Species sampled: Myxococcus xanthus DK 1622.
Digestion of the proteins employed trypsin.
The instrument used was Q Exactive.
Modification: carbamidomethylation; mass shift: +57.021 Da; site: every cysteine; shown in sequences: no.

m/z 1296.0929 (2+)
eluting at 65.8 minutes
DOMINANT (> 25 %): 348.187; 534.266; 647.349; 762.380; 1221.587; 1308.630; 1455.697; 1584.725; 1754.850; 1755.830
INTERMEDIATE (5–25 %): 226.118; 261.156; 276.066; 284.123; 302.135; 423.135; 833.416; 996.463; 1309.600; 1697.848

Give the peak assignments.
* 261.156 = y(2) +NK
* 348.187 = y(3) +S
* 534.266 = y(4) +W
* 647.349 = y(5) +L
* 762.380 = y(6) +D
* 833.416 = y(7) +A
* 996.463 = y(8) +Y
* 1221.587 = y(10) +PQ
* 1308.630 = y(11) +S
* 1455.697 = y(12) +F
* 1584.725 = y(13) +E
* 1697.848 = y(14) +L
* 1754.850 = y(15) +G
* 302.135 = b(3) +AET
* 284.123 = b(3)-H2O
* 226.118 = PQ internal
* 276.066 = CD internal
* 423.135 = FCD internal

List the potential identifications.
AETFCDLGLEFSPQYADLWSNK (prob. 99%)

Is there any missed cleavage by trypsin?
No site was missed.

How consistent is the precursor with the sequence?
The theoretical value, m/z 1296.0916, yields a relative error of +1.0 ppm.